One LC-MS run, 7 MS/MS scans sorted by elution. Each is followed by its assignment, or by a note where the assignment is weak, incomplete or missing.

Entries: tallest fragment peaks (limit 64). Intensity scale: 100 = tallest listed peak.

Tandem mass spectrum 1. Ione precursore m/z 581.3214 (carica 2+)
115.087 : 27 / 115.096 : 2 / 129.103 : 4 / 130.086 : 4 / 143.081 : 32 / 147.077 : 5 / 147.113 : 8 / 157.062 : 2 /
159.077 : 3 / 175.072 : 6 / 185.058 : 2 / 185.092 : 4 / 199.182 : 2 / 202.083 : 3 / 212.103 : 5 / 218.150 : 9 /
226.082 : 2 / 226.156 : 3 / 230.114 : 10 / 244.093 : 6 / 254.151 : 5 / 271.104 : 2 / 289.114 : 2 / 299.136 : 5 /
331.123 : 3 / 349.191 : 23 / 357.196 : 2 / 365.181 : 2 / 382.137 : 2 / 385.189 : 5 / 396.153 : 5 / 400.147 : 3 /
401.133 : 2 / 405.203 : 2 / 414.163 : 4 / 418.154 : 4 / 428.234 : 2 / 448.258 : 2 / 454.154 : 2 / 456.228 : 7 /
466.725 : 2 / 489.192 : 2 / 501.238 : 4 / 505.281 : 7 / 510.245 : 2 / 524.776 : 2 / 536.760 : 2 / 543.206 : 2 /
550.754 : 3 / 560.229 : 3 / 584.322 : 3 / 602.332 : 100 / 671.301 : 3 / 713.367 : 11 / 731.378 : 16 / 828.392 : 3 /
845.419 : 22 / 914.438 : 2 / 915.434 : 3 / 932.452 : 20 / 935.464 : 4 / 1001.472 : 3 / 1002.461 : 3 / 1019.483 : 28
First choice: not identified
Several fragments fit a peptide of similar m/z: AASSNEPGVMAK [z=2] - 143.081: b2; 147.113: y1; 218.150: y2; 230.114: b3; 349.191: y3; 448.258: y4; 505.281: y5; 560.229: b6; 602.332: y6; 731.378: y7; 845.419: y8; 932.452: y9; 1019.483: y10

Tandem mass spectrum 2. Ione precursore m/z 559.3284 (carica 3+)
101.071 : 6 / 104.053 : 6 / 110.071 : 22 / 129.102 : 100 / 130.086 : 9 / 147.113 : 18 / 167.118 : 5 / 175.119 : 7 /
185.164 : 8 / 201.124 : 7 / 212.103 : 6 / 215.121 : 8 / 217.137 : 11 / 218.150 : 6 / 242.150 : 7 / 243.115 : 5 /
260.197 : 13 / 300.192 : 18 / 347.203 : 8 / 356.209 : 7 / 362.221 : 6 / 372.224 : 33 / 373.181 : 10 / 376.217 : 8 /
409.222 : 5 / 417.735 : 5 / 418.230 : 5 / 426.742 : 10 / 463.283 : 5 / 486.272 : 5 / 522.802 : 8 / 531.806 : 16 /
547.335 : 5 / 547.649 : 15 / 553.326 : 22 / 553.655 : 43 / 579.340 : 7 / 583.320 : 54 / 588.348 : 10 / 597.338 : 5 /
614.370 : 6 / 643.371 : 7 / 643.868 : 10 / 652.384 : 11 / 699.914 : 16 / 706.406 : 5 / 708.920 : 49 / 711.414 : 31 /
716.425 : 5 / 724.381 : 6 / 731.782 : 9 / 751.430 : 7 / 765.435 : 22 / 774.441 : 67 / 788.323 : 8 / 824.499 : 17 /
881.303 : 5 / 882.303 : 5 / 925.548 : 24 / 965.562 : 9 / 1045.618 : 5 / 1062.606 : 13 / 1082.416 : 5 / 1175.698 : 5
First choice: unassigned

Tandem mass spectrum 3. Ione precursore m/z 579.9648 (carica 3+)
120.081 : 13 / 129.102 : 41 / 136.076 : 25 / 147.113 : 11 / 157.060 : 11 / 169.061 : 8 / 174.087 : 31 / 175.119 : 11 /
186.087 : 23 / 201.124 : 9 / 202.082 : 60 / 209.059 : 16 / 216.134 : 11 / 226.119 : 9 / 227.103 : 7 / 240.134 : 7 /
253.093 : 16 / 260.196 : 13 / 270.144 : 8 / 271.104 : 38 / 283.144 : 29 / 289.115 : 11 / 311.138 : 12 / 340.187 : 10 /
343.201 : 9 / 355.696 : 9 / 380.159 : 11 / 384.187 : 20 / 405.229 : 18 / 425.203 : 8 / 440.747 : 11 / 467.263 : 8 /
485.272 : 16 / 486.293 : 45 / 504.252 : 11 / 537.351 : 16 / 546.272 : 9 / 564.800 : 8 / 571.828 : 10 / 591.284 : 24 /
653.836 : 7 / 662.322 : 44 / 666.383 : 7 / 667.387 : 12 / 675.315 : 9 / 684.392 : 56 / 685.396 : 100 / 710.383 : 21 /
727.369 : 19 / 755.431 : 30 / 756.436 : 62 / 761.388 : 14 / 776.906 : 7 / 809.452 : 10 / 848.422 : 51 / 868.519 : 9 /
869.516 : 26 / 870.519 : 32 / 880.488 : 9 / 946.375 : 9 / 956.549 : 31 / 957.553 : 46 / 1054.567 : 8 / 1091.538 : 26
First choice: ANVFSKPDFQK(ac)EASK [85%]
Molecular formula: C78H120N20O25 | Theoretical neutral mass: 1736.8733 Da | Species: Akkermansia muciniphila | Stretches of unproven order: A1-N2, S5-K6, P7-S14
Peak annotations: 147.113: y1 +K; 1091.538: y9; 546.272: y9(2+); 653.836: y11(2+) +SK; 727.369: y12(2+) +F; 776.906: y13(2+) +V; 186.087: b2 +AN; 129.102: y1-H2O; 216.134: y2-H2O; 169.061: b2-NH3; 120.081: imm F
Another precursor seems to contribute: NSSLAPTPELK [z=2] - 202.082: b2; 260.196: y2; 289.115: b3; 486.293: y4; 684.392: y6; 755.431: y7; 868.519: y8

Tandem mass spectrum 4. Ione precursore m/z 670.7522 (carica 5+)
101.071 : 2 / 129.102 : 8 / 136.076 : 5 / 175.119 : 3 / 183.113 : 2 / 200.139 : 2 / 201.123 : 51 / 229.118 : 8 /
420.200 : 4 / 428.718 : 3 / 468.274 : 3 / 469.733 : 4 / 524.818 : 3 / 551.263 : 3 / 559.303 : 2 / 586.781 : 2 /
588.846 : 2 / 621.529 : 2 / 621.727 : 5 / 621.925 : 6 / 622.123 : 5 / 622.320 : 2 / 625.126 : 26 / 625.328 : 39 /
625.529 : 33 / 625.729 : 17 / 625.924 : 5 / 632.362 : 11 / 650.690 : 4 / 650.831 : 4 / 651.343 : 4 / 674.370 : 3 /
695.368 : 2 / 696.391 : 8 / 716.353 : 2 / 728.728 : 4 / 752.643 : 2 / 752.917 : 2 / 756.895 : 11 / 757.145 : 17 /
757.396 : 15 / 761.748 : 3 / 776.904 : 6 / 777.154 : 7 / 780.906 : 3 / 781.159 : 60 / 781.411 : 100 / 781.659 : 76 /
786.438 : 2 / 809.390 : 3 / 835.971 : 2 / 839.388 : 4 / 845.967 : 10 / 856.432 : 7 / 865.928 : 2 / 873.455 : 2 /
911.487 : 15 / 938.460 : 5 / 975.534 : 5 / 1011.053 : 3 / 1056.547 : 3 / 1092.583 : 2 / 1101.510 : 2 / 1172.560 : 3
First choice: unidentified

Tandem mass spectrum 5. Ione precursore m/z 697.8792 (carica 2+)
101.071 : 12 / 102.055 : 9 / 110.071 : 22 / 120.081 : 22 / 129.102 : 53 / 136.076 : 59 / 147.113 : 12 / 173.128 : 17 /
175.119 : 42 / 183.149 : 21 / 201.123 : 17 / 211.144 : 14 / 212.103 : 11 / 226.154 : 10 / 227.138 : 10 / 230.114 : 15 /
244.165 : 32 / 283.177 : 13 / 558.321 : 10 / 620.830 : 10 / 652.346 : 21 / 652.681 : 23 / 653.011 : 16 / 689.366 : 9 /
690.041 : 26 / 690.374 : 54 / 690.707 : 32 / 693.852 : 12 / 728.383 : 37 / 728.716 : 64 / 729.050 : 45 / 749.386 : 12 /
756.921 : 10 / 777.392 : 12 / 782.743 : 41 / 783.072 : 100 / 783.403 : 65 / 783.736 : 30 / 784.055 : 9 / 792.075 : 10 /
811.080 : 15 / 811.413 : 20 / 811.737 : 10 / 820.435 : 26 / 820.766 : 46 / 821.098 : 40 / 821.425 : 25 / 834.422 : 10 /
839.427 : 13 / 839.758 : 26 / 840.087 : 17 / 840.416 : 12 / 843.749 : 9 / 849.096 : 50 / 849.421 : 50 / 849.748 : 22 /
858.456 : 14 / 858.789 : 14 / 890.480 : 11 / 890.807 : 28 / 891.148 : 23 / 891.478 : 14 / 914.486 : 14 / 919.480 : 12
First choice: unidentified

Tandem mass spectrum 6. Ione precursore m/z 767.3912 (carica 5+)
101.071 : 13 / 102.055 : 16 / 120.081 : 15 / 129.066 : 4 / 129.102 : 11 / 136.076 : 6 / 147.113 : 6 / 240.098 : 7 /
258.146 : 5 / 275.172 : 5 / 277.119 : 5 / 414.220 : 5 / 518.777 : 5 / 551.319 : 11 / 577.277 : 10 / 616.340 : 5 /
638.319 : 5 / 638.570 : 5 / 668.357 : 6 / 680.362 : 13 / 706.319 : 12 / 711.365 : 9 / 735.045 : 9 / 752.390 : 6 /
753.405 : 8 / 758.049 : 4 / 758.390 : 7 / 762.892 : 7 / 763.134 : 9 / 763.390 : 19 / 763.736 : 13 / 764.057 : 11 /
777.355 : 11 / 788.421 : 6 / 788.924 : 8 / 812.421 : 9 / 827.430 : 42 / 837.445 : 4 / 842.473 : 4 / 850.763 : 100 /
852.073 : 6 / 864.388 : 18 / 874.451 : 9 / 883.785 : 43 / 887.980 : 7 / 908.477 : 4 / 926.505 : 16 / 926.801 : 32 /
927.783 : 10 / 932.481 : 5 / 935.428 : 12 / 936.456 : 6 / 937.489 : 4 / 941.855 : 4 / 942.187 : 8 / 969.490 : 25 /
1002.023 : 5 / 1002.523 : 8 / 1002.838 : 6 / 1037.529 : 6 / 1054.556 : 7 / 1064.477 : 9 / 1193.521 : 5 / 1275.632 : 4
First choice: unidentified

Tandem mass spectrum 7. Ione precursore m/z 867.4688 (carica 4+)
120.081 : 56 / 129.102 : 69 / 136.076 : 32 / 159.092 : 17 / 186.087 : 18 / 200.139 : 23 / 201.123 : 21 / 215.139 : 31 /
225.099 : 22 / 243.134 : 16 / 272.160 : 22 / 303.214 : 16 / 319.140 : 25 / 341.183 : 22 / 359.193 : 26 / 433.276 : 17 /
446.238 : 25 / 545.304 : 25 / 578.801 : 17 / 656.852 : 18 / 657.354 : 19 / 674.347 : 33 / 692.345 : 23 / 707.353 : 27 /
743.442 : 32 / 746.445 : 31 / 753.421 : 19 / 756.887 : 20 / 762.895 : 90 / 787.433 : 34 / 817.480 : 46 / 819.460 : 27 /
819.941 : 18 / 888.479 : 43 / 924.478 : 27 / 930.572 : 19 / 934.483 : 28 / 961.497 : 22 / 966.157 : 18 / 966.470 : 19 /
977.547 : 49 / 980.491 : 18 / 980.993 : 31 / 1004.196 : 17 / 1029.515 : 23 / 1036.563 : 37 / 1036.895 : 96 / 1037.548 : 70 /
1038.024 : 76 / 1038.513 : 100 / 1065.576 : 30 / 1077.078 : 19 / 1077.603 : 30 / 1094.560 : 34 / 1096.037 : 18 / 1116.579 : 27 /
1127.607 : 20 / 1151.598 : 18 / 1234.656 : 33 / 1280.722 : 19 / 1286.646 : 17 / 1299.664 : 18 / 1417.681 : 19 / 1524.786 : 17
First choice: unknown

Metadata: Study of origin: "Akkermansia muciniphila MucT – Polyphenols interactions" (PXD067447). Sample species: Akkermansia muciniphila ATCC BAA-835. The study examines how the gut bacterium Akkermansia muciniphila MucT adapts at the proteome level to dietary proanthocyanidins, with attention to iron acquisition and xenosiderophore uptake. Cultures were grown in basal medium with cranberry PACs, grape skin PACs, urolithin A or a vehicle control, in triplicate, and harvested after 12 and 21 hours. Sample details: strain: MucT (ATCC BAA-835); material: cells; medium: basal medium; treatment: vehicle control; time: 12 h. Peptides were generated by digestion with trypsin. Fragmentation: HCD; instrument: Orbitrap Exploris 480.